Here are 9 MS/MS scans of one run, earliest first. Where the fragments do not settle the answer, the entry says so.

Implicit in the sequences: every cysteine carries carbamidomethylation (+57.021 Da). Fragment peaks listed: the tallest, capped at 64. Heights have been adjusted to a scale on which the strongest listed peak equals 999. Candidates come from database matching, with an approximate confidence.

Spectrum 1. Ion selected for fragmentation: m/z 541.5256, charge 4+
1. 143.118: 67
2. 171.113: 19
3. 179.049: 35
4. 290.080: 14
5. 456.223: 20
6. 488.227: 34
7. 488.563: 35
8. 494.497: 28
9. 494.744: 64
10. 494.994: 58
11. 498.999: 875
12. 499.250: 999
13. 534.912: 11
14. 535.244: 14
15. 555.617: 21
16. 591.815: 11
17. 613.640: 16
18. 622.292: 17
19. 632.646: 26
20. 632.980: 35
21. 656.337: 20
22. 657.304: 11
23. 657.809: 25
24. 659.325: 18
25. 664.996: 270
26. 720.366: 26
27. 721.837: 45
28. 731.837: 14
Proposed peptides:
1) GLPGSSPQQENRPGDKAEAPK | fairly high, 90%
Modified residues: none | Calculated monoisotopic mass: 2162.0716 Da
Ion assignments: 143.118 is a2+; 171.113 is b2+; 498.999 is y19++++; 499.250 is b6+; 555.617 is y15+++; 591.815 is y11++; 613.640 is y17+++; 632.646 is y18+++; 632.980 is y18+++ iso1; 656.337 is y12++; 664.996 is y19+++; 720.366 is y13++

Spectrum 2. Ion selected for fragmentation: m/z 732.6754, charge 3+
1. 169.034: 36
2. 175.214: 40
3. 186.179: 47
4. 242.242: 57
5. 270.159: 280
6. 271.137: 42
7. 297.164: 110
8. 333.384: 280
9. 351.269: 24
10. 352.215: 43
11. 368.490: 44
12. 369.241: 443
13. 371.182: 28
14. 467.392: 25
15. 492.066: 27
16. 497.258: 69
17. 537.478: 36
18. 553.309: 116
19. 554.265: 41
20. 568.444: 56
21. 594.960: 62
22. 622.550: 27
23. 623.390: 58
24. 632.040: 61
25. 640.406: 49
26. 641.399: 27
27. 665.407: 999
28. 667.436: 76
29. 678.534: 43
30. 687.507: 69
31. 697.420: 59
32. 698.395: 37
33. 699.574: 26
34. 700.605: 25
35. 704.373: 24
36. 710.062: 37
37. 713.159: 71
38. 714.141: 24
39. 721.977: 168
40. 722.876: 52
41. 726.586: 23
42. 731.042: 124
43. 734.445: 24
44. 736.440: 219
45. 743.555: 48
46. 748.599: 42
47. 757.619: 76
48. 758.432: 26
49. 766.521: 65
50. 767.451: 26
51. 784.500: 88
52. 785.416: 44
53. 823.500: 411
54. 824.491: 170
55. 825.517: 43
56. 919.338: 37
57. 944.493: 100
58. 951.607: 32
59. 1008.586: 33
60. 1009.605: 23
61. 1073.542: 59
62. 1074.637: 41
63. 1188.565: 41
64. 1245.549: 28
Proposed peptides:
1) RLPGESGSCEDGQSAPAQPPR | low, 60%
2) something unlisted | low, 40%
Ion assignments: 553.309 is b5+

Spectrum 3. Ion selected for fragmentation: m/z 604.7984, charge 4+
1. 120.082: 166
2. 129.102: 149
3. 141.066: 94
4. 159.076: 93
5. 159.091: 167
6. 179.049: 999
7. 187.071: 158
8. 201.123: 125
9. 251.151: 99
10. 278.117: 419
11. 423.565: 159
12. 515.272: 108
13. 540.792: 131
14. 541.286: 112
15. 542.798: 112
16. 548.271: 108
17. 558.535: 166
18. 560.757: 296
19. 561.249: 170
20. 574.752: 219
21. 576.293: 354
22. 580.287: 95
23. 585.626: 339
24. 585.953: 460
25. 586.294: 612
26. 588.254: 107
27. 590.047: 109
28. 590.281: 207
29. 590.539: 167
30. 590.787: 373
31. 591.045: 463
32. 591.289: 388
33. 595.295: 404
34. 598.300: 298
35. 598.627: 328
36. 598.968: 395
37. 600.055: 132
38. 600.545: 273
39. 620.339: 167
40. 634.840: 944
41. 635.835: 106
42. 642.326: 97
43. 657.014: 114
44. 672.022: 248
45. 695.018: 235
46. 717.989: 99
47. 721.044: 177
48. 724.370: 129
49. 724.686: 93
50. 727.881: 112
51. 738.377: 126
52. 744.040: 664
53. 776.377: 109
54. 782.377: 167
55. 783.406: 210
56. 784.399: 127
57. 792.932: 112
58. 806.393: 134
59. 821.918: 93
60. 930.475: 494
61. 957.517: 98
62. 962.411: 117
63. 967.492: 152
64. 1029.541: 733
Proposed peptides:
1) ADFDQEQKWPSPAHYQLLSR | fairly high, 90%
Modified residues: none | Calculated monoisotopic mass: 2415.1608 Da
Ion assignments: 120.082 is Imm-F; 159.076 is a2+; 159.091 is Imm-W; 187.071 is b2+; 423.565 is y11+++; 542.798 is y9++; 574.752 is b9++; 600.545 is parent-NH3++++; 634.840 is y11++; 695.018 is y17+++; 727.881 is y12++; 744.040 is y18+++; 782.377 is y19+++; 783.406 is y13-NH3++; 962.411 is b8+

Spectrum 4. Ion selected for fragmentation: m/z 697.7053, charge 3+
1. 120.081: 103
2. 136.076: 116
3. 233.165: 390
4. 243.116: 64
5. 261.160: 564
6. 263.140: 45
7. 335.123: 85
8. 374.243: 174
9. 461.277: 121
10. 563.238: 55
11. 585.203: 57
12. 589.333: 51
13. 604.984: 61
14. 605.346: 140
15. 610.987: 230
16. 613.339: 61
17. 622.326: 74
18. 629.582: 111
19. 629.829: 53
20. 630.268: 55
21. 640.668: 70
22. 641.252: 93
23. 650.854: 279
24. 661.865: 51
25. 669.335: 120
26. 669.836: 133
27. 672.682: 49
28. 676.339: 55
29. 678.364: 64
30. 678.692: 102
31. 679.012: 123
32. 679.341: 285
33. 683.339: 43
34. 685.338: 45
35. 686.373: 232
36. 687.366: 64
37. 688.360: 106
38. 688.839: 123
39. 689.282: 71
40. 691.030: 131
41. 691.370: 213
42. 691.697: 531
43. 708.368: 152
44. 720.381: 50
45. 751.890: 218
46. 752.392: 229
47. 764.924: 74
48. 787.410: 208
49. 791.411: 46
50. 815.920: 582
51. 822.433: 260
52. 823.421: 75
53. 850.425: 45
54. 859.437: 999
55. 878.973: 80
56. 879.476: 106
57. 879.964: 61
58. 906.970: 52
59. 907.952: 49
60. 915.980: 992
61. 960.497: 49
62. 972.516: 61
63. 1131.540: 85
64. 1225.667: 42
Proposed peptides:
1) FLLSGAMAGAVSRTGTAPLDR | fairly high, 90%
Modified residues: none | Calculated monoisotopic mass: 2090.0943 Da
Ion assignments: 120.081 is Imm-F; 233.165 is a2+; 261.160 is b2+; 374.243 is b3+; 461.277 is b4+; 589.333 is b6+; 610.987 is y19+++; 613.339 is y12-H2O++; 650.854 is y13++; 686.373 is y14++; 691.697 is parent-H2O+++; 720.381 is b7+; 751.890 is y15++; 752.392 is b16-NH3++; 787.410 is y16++; 791.411 is b8+; 815.920 is y17++; 850.425 is y18-H2O++; 859.437 is y18++; 906.970 is y19-H2O++; 915.980 is y19++; 972.516 is y20++; 1225.667 is y12-H2O+

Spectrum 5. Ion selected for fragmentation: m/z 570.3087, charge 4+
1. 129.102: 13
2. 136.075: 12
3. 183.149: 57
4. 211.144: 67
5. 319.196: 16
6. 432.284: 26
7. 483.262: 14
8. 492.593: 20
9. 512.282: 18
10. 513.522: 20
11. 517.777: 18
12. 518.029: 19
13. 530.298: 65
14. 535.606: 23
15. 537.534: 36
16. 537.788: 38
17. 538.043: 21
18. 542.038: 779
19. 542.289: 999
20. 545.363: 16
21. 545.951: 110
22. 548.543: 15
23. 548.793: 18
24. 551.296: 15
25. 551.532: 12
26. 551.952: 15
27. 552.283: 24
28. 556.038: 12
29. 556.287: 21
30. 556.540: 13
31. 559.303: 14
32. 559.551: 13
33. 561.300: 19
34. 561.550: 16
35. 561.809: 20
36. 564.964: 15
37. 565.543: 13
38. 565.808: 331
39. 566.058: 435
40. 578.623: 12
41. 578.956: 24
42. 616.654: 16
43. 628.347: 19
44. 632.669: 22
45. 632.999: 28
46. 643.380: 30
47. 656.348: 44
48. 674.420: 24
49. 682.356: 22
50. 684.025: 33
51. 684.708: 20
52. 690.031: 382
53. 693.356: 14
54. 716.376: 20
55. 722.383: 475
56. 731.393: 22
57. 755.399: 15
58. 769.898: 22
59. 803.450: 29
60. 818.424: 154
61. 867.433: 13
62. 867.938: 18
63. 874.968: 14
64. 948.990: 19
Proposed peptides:
1) LPTAFLPSKYHGYEELLTAK | high, 99%
Modified residues: none | Calculated monoisotopic mass: 2277.2045 Da
Ion assignments: 129.102 is y1-H2O+; 136.075 is Imm-Y; 183.149 is a2+; 211.144 is b2+; 319.196 is y3+; 432.284 is y4+; 492.593 is b13+++; 512.282 is b5-H2O+; 517.777 is y18++++; 518.029 is y18++++ iso1; 530.298 is b5+; 535.606 is b14+++; 542.038 is y19++++; 542.289 is y19++++ iso1; 545.363 is y5+; 545.951 is y14+++; 565.808 is parent-H2O++++; 566.058 is parent-NH3++++; 578.623 is b15+++; 578.956 is b15+++ iso1; 628.347 is b11++; 632.669 is y16+++; 632.999 is y16+++ iso1; 643.380 is b6+; 656.348 is y17+++; 690.031 is y18+++; 722.383 is y19+++; 769.898 is y13++; 803.450 is y7+; 818.424 is y14++; 867.433 is b15++; 867.938 is b15++ iso1; 874.968 is y15++

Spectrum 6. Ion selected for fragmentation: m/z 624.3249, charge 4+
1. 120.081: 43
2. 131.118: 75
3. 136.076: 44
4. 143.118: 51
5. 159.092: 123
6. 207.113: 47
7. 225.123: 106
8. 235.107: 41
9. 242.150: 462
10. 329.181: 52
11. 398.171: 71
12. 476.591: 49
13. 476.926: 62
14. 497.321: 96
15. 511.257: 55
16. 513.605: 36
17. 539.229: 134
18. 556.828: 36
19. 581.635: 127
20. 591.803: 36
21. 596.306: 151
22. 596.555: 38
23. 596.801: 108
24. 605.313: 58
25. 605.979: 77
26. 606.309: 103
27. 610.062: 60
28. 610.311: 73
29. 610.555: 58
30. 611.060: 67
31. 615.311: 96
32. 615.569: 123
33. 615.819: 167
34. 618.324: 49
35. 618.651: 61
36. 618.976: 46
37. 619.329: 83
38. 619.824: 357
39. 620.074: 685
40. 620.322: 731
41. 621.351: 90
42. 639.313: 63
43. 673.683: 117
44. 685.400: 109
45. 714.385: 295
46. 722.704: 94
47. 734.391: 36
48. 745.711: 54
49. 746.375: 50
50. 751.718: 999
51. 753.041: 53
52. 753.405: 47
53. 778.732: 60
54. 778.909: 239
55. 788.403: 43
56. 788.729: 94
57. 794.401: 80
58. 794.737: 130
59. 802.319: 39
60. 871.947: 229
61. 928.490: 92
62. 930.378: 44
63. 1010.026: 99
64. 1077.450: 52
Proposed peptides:
1) LQSFYLWEWEEKGISTPRPK | high, 99%
Modified residues: none | Calculated monoisotopic mass: 2493.2692 Da
Ion assignments: 120.081 is Imm-F; 136.076 is Imm-Y; 159.092 is Imm-W; 207.113 is int. SF-CO; 225.123 is b2-NH3+; 235.107 is int. SF; 242.150 is b2+; 329.181 is b3+; 398.171 is int. SFY; 476.591 is y12+++; 476.926 is y12+++ iso1; 497.321 is y4+; 511.257 is int. SFYL; 556.828 is y10++; 581.635 is y14+++; 619.329 is y15+++; 619.824 is parent-H2O++++; 620.074 is parent-NH3++++; 620.322 is parent-NH3++++ iso1; 621.351 is y11++; 639.313 is b5+; 673.683 is y16+++; 685.400 is y6+; 714.385 is y12++; 722.704 is y17+++; 734.391 is b6-H2O+; 751.718 is y18+++; 778.909 is y13++; 794.401 is y19+++; 794.737 is y19+++ iso1; 871.947 is y14++; 928.490 is y15++; 1010.026 is y16++

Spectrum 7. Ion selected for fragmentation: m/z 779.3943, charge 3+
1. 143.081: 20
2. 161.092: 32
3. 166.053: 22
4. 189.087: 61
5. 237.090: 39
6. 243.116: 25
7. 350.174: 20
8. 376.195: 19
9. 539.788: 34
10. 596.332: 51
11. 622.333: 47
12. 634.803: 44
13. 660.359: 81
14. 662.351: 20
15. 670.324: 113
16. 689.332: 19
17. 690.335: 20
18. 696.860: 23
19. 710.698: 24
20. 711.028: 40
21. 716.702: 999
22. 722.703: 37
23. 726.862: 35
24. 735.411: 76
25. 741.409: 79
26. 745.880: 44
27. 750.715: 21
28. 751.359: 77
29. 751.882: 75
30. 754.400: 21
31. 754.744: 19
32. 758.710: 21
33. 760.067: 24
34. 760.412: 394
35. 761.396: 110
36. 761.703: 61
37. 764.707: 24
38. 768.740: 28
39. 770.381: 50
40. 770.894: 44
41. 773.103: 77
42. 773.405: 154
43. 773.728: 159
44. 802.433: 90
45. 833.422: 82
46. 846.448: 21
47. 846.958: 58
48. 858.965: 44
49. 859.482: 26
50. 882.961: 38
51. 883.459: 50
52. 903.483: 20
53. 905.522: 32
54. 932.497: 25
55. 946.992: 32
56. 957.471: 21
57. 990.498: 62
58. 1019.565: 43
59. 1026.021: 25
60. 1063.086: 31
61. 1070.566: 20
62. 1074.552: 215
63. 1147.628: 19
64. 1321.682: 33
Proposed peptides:
1) STPASQVYSLNTDFAFRLYR | fairly high, 90%
Modified residues: none | Calculated monoisotopic mass: 2335.1597 Da
Ion assignments: 161.092 is a2+; 189.087 is b2+; 350.174 is int. VYS; 716.702 is y18+++; 751.882 is y12++; 773.405 is parent-H2O+++; 773.728 is parent-NH3+++; 833.422 is y13++; 882.961 is y14++; 883.459 is y14++ iso1; 946.992 is y15++; 990.498 is y16++; 1026.021 is y17++; 1074.552 is y18++

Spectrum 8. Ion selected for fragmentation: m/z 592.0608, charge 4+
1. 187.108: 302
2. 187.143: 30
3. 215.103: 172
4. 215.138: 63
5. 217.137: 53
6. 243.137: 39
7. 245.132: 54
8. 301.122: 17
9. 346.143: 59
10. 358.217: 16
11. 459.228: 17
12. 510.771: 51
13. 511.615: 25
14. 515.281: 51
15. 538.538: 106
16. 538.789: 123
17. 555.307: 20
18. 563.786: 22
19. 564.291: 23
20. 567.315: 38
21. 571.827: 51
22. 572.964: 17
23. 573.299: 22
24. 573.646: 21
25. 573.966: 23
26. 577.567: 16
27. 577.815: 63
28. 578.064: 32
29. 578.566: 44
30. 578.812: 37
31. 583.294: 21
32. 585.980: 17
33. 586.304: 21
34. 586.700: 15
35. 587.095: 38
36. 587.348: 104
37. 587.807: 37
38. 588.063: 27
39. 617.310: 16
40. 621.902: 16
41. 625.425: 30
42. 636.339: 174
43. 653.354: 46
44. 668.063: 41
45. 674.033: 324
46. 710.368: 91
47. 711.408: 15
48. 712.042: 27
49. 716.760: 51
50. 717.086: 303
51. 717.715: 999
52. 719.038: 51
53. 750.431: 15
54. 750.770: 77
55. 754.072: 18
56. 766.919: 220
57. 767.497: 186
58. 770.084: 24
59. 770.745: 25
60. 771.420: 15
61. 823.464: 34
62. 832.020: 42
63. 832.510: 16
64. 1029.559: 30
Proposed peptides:
1) DVMLENFRNLLSVGHQLSHR | fairly high, 90%
Modified residues: none | Calculated monoisotopic mass: 2364.2121 Da
Ion assignments: 187.108 is a2+; 215.103 is b2+; 217.137 is int. ML-CO; 245.132 is int. ML; 346.143 is b3+; 459.228 is b4+; 510.771 is y9++; 538.538 is y18++++; 538.789 is y18++++ iso1; 555.307 is y14+++; 567.315 is y10++; 587.807 is parent-NH3++++; 588.063 is parent-NH3++++ iso1; 636.339 is y16+++; 674.033 is y17+++; 717.715 is y18+++; 823.464 is y14-H2O++

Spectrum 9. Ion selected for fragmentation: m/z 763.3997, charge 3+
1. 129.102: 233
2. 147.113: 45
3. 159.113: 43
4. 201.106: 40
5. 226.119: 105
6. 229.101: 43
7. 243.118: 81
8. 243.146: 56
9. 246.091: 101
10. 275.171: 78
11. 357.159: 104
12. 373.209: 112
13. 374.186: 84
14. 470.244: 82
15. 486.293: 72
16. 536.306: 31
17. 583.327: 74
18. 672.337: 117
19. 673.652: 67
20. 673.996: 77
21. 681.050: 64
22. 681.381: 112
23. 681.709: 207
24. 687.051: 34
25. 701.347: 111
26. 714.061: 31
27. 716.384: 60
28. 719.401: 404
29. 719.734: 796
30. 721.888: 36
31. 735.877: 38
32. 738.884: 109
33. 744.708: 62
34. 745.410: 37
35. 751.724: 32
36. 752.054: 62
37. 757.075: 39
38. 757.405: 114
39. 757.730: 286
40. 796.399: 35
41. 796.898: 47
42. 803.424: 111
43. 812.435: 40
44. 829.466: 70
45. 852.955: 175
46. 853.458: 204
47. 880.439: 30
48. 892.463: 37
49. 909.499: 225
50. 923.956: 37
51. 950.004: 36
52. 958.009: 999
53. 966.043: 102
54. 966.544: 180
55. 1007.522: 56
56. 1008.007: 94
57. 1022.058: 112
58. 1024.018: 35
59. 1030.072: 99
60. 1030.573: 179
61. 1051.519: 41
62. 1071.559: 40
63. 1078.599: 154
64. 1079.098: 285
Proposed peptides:
1) MNKPLLDWERNFAAVLDGAK | fairly high, 90%
Modified residues: none | Calculated monoisotopic mass: 2287.1783 Da
Ion assignments: 129.102 is y1-H2O+; 147.113 is y1+; 246.091 is b2+; 275.171 is y3+; 357.159 is b3-NH3+; 374.186 is b3+; 681.709 is y18+++; 738.884 is y13++; 757.405 is parent-H2O+++; 757.730 is parent-NH3+++; 796.399 is y14++; 796.898 is y14++ iso1; 812.435 is b7+; 950.004 is b16++; 958.009 is y17++; 1007.522 is b17++; 1022.058 is y18++

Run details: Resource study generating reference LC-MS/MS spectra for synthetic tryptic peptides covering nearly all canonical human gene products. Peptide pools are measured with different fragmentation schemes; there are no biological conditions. Sample details: run type: standard. Fragmentation was done with HCD. The sample consists of synthetic peptides.